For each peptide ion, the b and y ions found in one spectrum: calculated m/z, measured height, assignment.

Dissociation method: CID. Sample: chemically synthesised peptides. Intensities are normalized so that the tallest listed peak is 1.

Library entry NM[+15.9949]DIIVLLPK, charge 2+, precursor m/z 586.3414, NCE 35
[
244.166 0.458 (y2)
262.086 0.318 (b2)
341.747 0.005 (y6++)
357.250 0.538 (y3)
377.113 0.218 (b3)
398.289 0.003 (y7++)
470.334 0.295 (y4)
490.197 0.408 (b4)
529.320 0.133 (y9++)
569.402 0.799 (y5)
603.281 0.123 (b5)
682.486 0.954 (y6)
702.349 0.139 (b6)
795.570 0.277 (y7)
815.433 0.307 (b7)
910.597 1.000 (y8)
928.517 0.388 (b8)
1025.570 0.022 (b9)
1057.633 0.005 (y9)
]

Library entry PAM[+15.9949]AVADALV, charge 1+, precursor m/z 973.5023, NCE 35
[
316.133 0.029 (b3)
387.170 0.052 (b4)
417.234 0.002 (y4)
486.238 0.127 (b5)
488.271 0.002 (y5)
557.275 0.137 (b6)
587.340 0.004 (y6)
658.377 0.006 (y7)
672.302 0.268 (b7)
743.339 0.398 (b8)
805.412 0.012 (y8)
856.423 1.000 (b9)
876.450 0.003 (y9)
]

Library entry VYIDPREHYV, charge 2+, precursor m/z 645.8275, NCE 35
[
263.139 0.308 (b2)
281.150 0.077 (y2)
352.180 0.010 (y5++)
376.223 0.040 (b3)
400.706 0.286 (y6++)
418.208 0.024 (y3)
437.227 0.004 (b7++)
458.220 0.047 (y7++)
491.250 0.242 (b4)
505.756 0.107 (b8++)
514.762 0.203 (y8++)
547.251 0.017 (y4)
587.288 0.375 (b9++)
588.303 0.174 (b5)
596.293 0.340 (y9++)
703.352 0.011 (y5)
744.404 0.011 (b6)
800.405 1.000 (y6)
873.446 0.039 (b7)
915.432 0.209 (y7)
1010.505 0.168 (b8)
1028.516 0.183 (y8)
1173.569 0.003 (b9)
1191.579 0.015 (y9)
]

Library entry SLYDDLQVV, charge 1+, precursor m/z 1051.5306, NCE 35
[
345.213 0.019 (y3)
364.187 0.004 (b3)
458.297 0.008 (y4)
479.214 0.006 (b4)
594.241 0.034 (b5)
688.351 0.004 (y6)
707.325 0.149 (b6)
835.383 0.231 (b7)
851.415 0.047 (y7)
934.452 1.000 (b8)
964.499 0.005 (y8)
]

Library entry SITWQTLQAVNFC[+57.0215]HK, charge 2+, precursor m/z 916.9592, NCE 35
[
284.172 0.044 (y2)
302.171 0.019 (b3)
438.213 0.036 (y7++)
444.202 0.198 (y3)
488.250 0.062 (b4)
502.243 0.091 (y8++)
591.271 0.154 (y4)
609.308 0.082 (y10++)
616.309 0.075 (b5)
673.338 0.505 (y11++)
705.314 0.867 (y5)
717.357 0.177 (b6)
766.377 0.499 (y12++)
804.382 0.550 (y6)
816.901 0.834 (y13++)
830.441 0.246 (b7)
843.906 0.350 (b14++)
873.443 0.346 (y14++)
875.419 1.000 (y7)
958.499 0.099 (b8)
1003.478 0.715 (y8)
1029.536 0.190 (b9)
1116.562 0.435 (y9)
1128.605 0.081 (b10)
1217.609 0.825 (y10)
1242.648 0.056 (b11)
1345.668 0.244 (y11)
1389.716 0.078 (b12)
1531.747 0.042 (y12)
1549.747 0.041 (b13)
1632.795 0.021 (y13)
1686.806 0.094 (b14)
]

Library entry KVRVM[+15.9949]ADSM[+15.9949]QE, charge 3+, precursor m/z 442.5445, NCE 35
[
148.060 0.109 (y1)
192.640 0.002 (b3++)
228.171 0.007 (b2)
242.174 0.014 (b4++)
276.119 0.049 (y2)
315.691 0.015 (b5++)
351.210 0.053 (b6++)
384.272 0.039 (b3)
408.723 0.052 (b7++)
423.154 0.035 (y3)
452.239 0.035 (b8++)
483.340 0.015 (b4)
510.186 0.028 (y4)
525.757 0.458 (b9++)
549.731 0.020 (y9++)
589.786 1.000 (b10++)
599.266 0.327 (y10++)
625.213 0.003 (y5)
630.376 0.003 (b5)
696.250 0.014 (y6)
701.413 0.004 (b6)
816.440 0.002 (b7)
843.286 0.001 (y7)
903.472 0.001 (b8)
942.354 0.001 (y8)
]

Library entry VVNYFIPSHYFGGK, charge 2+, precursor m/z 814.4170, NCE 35
[
261.156 0.016 (y3)
313.187 0.043 (b3)
398.193 0.002 (y7++)
408.224 0.043 (y4)
446.719 0.008 (y8++)
476.250 0.037 (b4)
503.261 0.005 (y9++)
529.277 0.002 (b9++)
571.287 0.035 (y5)
576.795 0.010 (y10++)
610.809 0.004 (b10++)
623.319 0.090 (b5)
658.327 0.027 (y11++)
684.343 0.006 (b11++)
708.346 0.042 (y6)
712.854 0.001 (b12++)
715.349 0.194 (y12++)
736.403 0.100 (b6)
741.364 0.001 (b13++)
764.883 0.028 (y13++)
795.378 0.025 (y7)
833.456 0.004 (b7)
892.431 1.000 (y8)
920.488 0.002 (b8)
1005.515 0.257 (y9)
1057.547 0.013 (b9)
1152.584 0.188 (y10)
1220.610 0.022 (b10)
1315.647 0.037 (y11)
1367.678 0.018 (b11)
1424.700 0.005 (b12)
1429.690 0.027 (y12)
1481.721 0.005 (b13)
1528.758 0.001 (y13)
]

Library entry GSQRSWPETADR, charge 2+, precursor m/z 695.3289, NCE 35
[
273.119 0.047 (b3)
290.146 0.027 (y2)
351.670 0.003 (b6++)
361.183 0.034 (y3)
400.196 0.018 (b7++)
429.220 0.148 (b4)
437.706 0.002 (y7++)
462.231 0.492 (y4)
481.222 0.037 (y8++)
515.241 0.028 (b9++)
516.253 0.109 (b5)
550.760 0.054 (b10++)
559.273 0.033 (y9++)
591.273 0.040 (y5)
608.273 0.021 (b11++)
623.302 0.089 (y10++)
666.818 0.266 (y11++)
688.326 0.655 (y6)
702.332 0.165 (b6)
799.385 0.033 (b7)
874.405 0.274 (y7)
928.427 0.605 (b8)
961.437 0.450 (y8)
1029.475 0.056 (b9)
1100.512 0.131 (b10)
1117.538 0.017 (y9)
1215.539 1.000 (b11)
1245.597 0.002 (y10)
]

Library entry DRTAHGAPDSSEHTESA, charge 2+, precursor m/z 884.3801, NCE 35
[
272.135 0.034 (b2)
306.130 0.033 (y3)
444.220 0.025 (b4)
544.236 0.141 (y5)
581.279 0.398 (b5)
594.244 0.084 (y12++)
612.766 0.080 (b12++)
638.300 0.094 (b6)
673.279 0.016 (y6)
681.295 0.356 (b13++)
698.292 0.003 (y14++)
709.338 1.000 (b7)
731.819 0.166 (b14++)
760.311 0.081 (y7)
796.340 0.729 (b15++)
806.390 0.087 (b8)
826.867 0.760 (y16++)
839.856 0.351 (b16++)
847.343 0.391 (y8)
]

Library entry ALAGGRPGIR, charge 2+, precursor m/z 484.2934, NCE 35
[
175.119 0.452 (y1)
185.128 0.243 (b2)
256.166 0.070 (b3)
288.203 0.044 (y2)
299.693 0.066 (y5++)
312.185 0.019 (b7++)
313.187 0.054 (b4)
328.204 0.074 (y6++)
340.696 0.029 (b8++)
345.224 0.051 (y3)
356.714 0.150 (y7++)
370.208 0.091 (b5)
392.233 0.266 (y8++)
397.238 0.048 (b9++)
442.277 1.000 (y4)
448.775 0.330 (y9++)
526.310 0.463 (b6)
598.378 0.080 (y5)
623.362 0.021 (b7)
655.400 0.076 (y6)
680.384 0.039 (b8)
712.421 0.052 (y7)
783.458 0.096 (y8)
793.468 0.526 (b9)
]

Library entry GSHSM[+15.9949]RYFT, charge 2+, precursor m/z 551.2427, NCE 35
[
185.079 0.001 (b4++)
267.134 0.030 (y2)
282.120 0.051 (b3)
293.653 0.001 (y4++)
336.648 0.013 (b6++)
367.171 0.002 (y5++)
369.152 0.045 (b4)
410.687 0.008 (y6++)
418.179 0.118 (b7++)
430.197 0.006 (y3)
479.216 0.661 (y7++)
491.714 1.000 (b8++)
516.187 0.025 (b5)
522.732 0.042 (y8++)
586.298 0.039 (y4)
672.288 0.022 (b6)
733.334 0.079 (y5)
820.366 0.240 (y6)
835.352 0.062 (b7)
957.425 0.006 (y7)
982.420 0.021 (b8)
]